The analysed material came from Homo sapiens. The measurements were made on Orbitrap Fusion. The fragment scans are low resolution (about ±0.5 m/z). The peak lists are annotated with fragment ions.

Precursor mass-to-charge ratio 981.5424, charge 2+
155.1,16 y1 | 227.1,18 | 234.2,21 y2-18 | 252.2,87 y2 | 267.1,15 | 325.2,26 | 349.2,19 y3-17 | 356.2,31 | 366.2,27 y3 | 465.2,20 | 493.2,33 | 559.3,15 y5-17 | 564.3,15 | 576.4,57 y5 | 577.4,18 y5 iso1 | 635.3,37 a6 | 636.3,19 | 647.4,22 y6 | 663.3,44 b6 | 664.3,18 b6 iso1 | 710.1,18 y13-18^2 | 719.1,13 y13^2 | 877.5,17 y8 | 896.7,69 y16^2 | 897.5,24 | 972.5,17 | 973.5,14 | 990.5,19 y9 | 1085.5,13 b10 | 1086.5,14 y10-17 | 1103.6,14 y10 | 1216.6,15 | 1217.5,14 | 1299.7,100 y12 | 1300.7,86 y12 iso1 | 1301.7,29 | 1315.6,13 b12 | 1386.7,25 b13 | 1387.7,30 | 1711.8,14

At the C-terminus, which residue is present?
K = lysine.

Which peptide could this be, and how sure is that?
VAPEEHPVLLTEAPLNPK(+8)
Posterior probability: 99%